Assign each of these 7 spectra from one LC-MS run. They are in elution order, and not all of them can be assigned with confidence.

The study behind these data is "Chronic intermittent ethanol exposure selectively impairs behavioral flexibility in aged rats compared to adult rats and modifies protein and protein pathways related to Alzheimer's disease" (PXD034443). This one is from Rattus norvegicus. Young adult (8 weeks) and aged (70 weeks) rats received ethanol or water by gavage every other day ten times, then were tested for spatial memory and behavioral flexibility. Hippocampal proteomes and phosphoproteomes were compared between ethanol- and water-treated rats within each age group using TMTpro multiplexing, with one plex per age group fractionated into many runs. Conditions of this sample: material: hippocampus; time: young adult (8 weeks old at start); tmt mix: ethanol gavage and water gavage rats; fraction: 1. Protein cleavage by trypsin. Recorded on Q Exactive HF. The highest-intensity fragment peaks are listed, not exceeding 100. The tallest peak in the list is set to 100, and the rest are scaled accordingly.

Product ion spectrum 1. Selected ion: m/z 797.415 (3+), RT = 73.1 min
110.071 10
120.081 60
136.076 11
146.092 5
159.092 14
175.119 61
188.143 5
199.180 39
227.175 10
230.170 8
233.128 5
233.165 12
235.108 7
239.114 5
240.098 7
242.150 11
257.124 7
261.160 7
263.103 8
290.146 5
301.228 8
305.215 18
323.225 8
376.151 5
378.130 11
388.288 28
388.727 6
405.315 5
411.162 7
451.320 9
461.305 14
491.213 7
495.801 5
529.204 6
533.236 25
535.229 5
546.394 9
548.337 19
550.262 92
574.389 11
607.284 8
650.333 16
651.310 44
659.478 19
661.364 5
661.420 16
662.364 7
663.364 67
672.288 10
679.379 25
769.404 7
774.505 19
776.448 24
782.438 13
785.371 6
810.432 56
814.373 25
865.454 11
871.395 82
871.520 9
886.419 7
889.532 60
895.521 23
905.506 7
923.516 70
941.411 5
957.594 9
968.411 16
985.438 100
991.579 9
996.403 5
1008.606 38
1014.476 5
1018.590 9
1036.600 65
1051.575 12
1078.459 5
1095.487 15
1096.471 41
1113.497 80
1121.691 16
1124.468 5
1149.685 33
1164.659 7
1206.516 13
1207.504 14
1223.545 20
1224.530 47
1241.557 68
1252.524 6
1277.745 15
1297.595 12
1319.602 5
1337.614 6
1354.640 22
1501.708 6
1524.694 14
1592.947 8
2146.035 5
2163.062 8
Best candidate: LIK[TMTpro]DDFLQQNGYTPYDR - very high, 99%
Bonds covered: 14 of 16
Interpreted peaks:
immonium F	120.081
immonium Y	136.076
y(1)	175.119
a(2)	199.180
b(2)	227.175
int(FL-CO)	233.165
int(DF-CO)	235.108
int(LQ)	242.150
int(QQ)	257.124
int(FL)	261.160
int(DF)	263.103
y(2)	290.146
cleaved tag	305.215
int(PYD)	376.151
int(DDF)	378.130
int(DDFL)	491.213
y(4)-NH3	533.236
int(IK[TMTpro])	546.394
int(K[TMTpro]D)	548.337
y(4)	550.262
y(5)	651.310
b(3)	659.478
int(IK[TMTpro]D)	661.420
int(K[TMTpro]DD)	663.364
b(4)	774.505
int(IK[TMTpro]DD)	776.448
int(K[TMTpro]DDF)	810.432
y(6)	814.373
y(7)	871.395
b(5)-H2O	871.520
b(5)	889.532
y(8)-NH3	968.411
y(8)	985.438
a(6)	1008.606
b(6)-H2O	1018.590
b(6)	1036.600
y(9)-H2O	1095.487
y(9)-NH3	1096.471
y(9)	1113.497
a(7)	1121.691
b(7)	1149.685
y(10)-H2O	1223.545
y(10)-NH3	1224.530
y(10)	1241.557
b(8)	1277.745
y(11)-NH3	1337.614
y(11)	1354.640
y(12)	1501.708
y(15)-H2O	2146.035

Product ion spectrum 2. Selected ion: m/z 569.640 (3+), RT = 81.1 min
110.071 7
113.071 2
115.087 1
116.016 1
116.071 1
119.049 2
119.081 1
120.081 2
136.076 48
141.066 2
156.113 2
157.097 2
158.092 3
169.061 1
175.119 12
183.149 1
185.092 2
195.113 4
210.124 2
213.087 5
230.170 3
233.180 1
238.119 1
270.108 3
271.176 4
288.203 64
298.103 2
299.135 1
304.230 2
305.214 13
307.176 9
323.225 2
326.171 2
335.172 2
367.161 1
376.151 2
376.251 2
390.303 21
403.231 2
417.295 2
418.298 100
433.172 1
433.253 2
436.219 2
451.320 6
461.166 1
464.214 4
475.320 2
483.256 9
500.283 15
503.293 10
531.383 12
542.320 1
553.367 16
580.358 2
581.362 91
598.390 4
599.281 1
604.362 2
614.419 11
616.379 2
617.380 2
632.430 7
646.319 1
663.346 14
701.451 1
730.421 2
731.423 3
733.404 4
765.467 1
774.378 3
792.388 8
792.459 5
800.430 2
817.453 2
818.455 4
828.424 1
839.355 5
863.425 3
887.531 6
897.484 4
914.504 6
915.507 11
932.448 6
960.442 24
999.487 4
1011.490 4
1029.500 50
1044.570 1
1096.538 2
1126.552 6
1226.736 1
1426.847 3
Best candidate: [TMTpro]-LYPPS[Dehydrated]AEYPDLR - high, 90%
Bonds covered: 11 of 11
Interpreted peaks:
int(S[Dehydrated]A-CO)	113.071
immonium Y	136.076
int(S[Dehydrated]A)	141.066
y(1)-NH3	158.092
y(1)	175.119
int(PD-CO)	185.092
int(PP)	195.113
int(PD)	213.087
int(PS[Dehydrated]A)	238.119
int(S[Dehydrated]AE)	270.108
y(2)-NH3	271.176
y(2)	288.203
cleaved tag	305.214
int(PDL)	326.171
int(PPS[Dehydrated]A)	335.172
int(PS[Dehydrated]AE)	367.161
int(YPD)	376.151
a(1)	390.303
y(3)	403.231
b(1)	418.298
int(S[Dehydrated]AEY)	433.172
int(PPS[Dehydrated]AE)	464.214
y(4)-NH3	483.256
y(4)	500.283
a(2)	553.367
b(2)	581.362
y(5)-NH3	646.319
y(5)	663.346
y(6)-H2O	774.378
y(6)	792.388
y(7)	863.425
y(8)	932.448
y(9)-H2O	1011.490
y(9)	1029.500
b(7)	1044.570
y(10)	1126.552

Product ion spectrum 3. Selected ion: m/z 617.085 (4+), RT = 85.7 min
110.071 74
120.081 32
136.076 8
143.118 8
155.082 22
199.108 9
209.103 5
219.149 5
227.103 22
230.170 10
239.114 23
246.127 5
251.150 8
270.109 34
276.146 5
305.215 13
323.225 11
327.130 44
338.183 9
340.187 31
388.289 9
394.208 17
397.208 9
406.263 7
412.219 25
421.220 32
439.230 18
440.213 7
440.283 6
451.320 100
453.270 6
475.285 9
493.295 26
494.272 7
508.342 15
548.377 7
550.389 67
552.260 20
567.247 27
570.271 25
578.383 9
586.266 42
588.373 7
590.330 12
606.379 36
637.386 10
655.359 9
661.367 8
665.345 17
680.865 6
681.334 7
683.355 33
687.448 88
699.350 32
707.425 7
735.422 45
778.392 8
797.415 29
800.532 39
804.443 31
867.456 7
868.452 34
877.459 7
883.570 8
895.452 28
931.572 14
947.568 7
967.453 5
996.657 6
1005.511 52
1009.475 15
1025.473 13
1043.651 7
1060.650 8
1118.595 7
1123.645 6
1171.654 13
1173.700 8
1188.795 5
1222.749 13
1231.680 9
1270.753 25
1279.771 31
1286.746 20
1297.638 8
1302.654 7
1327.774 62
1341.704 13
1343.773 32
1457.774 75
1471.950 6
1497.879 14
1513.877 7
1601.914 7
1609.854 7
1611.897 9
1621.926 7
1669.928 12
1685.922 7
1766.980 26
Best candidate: HTVTMIP[Oxidation]GDGIGPELMLHVK[TMTpro] - moderate, 65% or HTVTMIPGDGIGPELM[Oxidation]LHVK[TMTpro] - very low, 30%
The doubt is over which residue is modified.
Interpreted peaks (top candidate):
immonium H	110.071
b(2)	239.114
cleaved tag	305.215
b(3)	338.183
int(PEL)	340.187
int(IGPE)	397.208
b(4)-H2O	421.220
b(4)	439.230
y(1)	451.320
y(2)	550.389
b(5)-H2O	552.260
b(5)	570.271
a(6)	655.359
b(6)-H2O	665.345
b(6)	683.355
y(3)	687.448
b(7)-H2O	778.392
y(4)	800.532
y(5)	931.572
b(10)	1025.473
y(7)	1173.700
y(8)	1270.753
y(9)	1327.774
y(11)	1497.879
y(13)	1669.928

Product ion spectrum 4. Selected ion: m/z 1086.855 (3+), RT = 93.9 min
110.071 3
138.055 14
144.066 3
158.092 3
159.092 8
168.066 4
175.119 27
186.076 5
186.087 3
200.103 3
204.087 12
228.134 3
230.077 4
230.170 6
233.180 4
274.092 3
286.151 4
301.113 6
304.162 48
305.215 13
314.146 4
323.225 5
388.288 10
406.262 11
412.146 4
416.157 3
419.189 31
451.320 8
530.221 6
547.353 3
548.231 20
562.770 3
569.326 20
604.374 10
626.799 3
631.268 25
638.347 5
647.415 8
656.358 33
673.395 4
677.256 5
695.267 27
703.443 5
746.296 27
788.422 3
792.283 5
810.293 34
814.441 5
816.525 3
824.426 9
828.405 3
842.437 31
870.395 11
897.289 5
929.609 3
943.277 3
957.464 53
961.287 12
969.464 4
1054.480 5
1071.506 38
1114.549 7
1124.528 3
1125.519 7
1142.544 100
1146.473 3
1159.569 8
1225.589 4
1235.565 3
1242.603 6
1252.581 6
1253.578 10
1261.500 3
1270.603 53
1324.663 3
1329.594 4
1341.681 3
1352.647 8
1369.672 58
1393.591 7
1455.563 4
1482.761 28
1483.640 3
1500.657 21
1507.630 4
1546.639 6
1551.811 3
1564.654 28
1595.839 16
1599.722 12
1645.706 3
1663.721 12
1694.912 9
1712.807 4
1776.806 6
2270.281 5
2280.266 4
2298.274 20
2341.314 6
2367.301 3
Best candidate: [TMTpro]-TYSWDNAQVLLVGNK[TMTpro]C[Trioxidation]DM[Oxidation]EDER - high, 90%
Bonds covered: 21 of 21
Interpreted peaks:
y(1)-NH3	158.092
immonium W	159.092
y(1)	175.119
int(NA)	186.087
int(AQ)	200.103
int(QV)	228.134
int(DN)	230.077
y(2)-H2O	286.151
int(DNA)	301.113
y(2)	304.162
cleaved tag	305.215
int(NAQ)	314.146
b(1)	406.262
int(WDN)	416.157
y(3)	419.189
y(4)-H2O	530.221
int(NK[TMTpro])	547.353
y(4)	548.231
b(2)	569.326
int(GNK[TMTpro])	604.374
y(5)-CH4SO	631.268
b(3)-H2O	638.347
b(3)	656.358
y(5)-H2O	677.256
y(5)	695.267
int(VGNK[TMTpro])	703.443
y(6)-CH4SO	746.296
y(6)-H2O	792.283
y(6)	810.293
a(4)	814.441
b(4)-H2O	824.426
b(4)	842.437
y(7)-CH4SO	897.289
y(7)-H2O	943.277
b(5)	957.464
y(7)	961.287
b(6)-NH3	1054.480
b(6)	1071.506
a(7)	1114.549
b(7)-H2O	1124.528
b(7)-NH3	1125.519
b(7)	1142.544
a(8)	1242.603
b(8)-H2O	1252.581
b(8)-NH3	1253.578
b(8)	1270.603
y(8)-CH4SO	1329.594
a(9)	1341.681
b(9)-NH3	1352.647
b(9)	1369.672
y(8)	1393.591
b(10)	1482.761
y(10)-CH4SO	1500.657
y(9)	1507.630
y(10)-H2O	1546.639
y(10)	1564.654
b(11)	1595.839
y(11)-CH4SO	1599.722
y(11)-H2O	1645.706
y(11)	1663.721
b(12)	1694.912
y(12)-CH4SO	1712.807
y(12)	1776.806
a(15)	2270.281
b(15)-H2O	2280.266
b(15)	2298.274

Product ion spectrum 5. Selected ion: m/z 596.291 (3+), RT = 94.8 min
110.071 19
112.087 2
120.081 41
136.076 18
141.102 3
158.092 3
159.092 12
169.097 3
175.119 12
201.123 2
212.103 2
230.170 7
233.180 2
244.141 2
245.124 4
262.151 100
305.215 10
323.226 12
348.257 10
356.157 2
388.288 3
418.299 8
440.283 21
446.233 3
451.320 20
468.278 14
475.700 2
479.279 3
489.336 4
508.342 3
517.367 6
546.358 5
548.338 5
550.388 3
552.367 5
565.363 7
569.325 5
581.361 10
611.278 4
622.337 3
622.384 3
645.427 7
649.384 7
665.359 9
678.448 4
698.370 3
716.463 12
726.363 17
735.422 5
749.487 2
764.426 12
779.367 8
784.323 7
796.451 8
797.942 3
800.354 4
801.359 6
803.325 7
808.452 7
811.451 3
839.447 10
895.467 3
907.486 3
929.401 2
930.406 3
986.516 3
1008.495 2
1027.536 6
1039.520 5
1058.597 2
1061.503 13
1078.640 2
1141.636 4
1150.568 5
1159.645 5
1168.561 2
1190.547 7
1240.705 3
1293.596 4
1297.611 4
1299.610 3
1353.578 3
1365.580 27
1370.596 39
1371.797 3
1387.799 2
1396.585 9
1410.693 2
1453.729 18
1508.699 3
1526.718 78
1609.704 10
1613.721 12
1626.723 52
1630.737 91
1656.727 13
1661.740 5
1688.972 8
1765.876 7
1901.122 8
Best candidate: none found

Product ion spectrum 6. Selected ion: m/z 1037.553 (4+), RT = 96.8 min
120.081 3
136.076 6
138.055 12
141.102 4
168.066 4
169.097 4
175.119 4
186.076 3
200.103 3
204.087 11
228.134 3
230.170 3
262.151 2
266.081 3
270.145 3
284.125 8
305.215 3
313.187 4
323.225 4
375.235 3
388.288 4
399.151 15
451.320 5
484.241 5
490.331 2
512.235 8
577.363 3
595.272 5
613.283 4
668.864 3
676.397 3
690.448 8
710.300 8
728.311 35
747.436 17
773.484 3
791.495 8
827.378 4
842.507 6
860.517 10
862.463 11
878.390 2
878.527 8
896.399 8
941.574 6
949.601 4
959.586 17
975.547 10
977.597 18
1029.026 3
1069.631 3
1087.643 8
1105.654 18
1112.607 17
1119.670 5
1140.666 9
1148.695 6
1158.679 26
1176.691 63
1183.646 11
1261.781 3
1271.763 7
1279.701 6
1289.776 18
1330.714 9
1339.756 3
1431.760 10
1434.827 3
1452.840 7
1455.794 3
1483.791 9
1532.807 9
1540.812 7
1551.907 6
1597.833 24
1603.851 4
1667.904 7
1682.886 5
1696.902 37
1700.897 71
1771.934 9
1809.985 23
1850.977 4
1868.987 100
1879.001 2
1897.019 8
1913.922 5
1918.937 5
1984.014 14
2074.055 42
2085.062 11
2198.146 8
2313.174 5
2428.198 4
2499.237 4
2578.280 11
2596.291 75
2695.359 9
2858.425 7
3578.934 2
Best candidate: K[TMTpro]GSITSVQAIYVPADDLTDPAPATTFAHLDATTVLSR - moderate, 75% or [TMTpro]-KGSITSVQAIYVPADDLTDPAPATTFAHLDATTVLSR - very low, 25%
The doubt is over which residue is modified.
Interpreted peaks (top candidate):
immonium F	120.081
immonium Y	136.076
int(PA-CO)	141.102
int(PA)	169.097
y(1)	175.119
int(QA)	200.103
int(VQ)	228.134
y(2)	262.151
int(PAT)	270.145
int(PAD)	284.125
cleaved tag	305.215
int(QAI)	313.187
y(3)	375.235
int(PADD)	399.151
b(2)	490.331
int(PADDL)	512.235
b(3)	577.363
int(PADDLT)	613.283
y(6)	676.397
b(4)	690.448
y(7)	747.436
b(5)-H2O	773.484
b(5)	791.495
y(8)	862.463
b(6)	878.527
a(7)	949.601
b(7)-H2O	959.586
y(9)	975.547
b(7)	977.597
b(8)-H2O	1087.643
b(8)	1105.654
y(10)	1112.607
a(9)	1148.695
b(9)-H2O	1158.679
b(9)	1176.691
y(11)	1183.646
a(10)	1261.781
b(10)-H2O	1271.763
b(10)	1289.776
y(12)	1330.714
y(13)	1431.760
b(11)-H2O	1434.827
b(11)	1452.840
y(14)	1532.807
b(12)	1551.907
y(15)	1603.851
y(16)-H2O	1682.886
y(16)	1700.897
y(17)	1771.934
y(18)-H2O	1850.977
y(18)	1868.987
y(19)	1984.014
y(20)	2085.062
y(21)	2198.146
y(22)	2313.174
y(23)	2428.198
y(24)	2499.237
y(25)-H2O	2578.280
y(25)	2596.291
y(26)	2695.359
y(27)	2858.425

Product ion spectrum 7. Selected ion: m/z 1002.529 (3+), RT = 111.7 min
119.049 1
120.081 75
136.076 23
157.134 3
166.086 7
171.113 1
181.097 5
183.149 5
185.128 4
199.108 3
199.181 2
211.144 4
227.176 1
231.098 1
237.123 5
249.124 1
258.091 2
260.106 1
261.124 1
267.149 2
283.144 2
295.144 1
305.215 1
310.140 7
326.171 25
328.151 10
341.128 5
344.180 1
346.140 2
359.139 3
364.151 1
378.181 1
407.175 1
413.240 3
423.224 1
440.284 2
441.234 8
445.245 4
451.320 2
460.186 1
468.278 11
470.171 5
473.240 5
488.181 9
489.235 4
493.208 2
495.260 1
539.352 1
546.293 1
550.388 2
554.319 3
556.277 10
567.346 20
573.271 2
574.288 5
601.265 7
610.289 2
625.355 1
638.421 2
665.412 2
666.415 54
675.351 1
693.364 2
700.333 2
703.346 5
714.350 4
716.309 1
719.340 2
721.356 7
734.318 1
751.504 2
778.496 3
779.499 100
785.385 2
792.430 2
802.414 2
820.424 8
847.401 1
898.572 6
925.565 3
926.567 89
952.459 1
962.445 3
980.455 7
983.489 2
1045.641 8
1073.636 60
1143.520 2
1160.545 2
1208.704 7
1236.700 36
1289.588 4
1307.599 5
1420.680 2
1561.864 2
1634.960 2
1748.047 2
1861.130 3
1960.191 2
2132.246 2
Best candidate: [TMTpro]-YVVLFFYPLDFTFVC[Carbamidomethyl]PTEIIAF - high, 90%
Bonds covered: 10 of 21
Interpreted peaks:
immonium F	120.081
immonium Y	136.076
int(IA-CO)	157.134
y(1)	166.086
int(PT-CO)	171.113
int(PT-H2O)	181.097
int(PL-CO)	183.149
int(IA)	185.128
int(PT)	199.108
int(II-CO)	199.181
int(PL)	211.144
int(II)	227.176
int(TE)	231.098
y(2)	237.123
int(FT)	249.124
int(C[Carbamidomethyl]P)	258.091
int(VC[Carbamidomethyl])	260.106
int(YP)	261.124
int(FF-CO)	267.149
int(FF)	295.144
cleaved tag	305.215
int(PTE-H2O)	310.140
int(PLD)	326.171
int(PTE)	328.151
int(C[Carbamidomethyl]PT-H2O)	341.128
int(TEI)	344.180
int(DFT-H2O)	346.140
int(C[Carbamidomethyl]PT)	359.139
int(DFT)	364.151
int(FVC[Carbamidomethyl])	407.175
a(1)	440.284
int(PTEI)	441.234
b(1)	468.278
int(PLDF)	473.240
int(C[Carbamidomethyl]PTE)	488.181
int(YPLD)	489.235
int(FTFV)	495.260
a(2)	539.352
int(PTEII)	554.319
b(2)	567.346
int(PLDFT)	574.288
int(PTEIIA)	625.355
a(3)	638.421
b(3)	666.415
int(PLDFTF)	721.356
a(4)	751.504
b(4)	779.499
a(5)	898.572
b(5)	926.567
a(6)	1045.641
b(6)	1073.636
a(7)	1208.704
b(7)	1236.700
b(10)	1561.864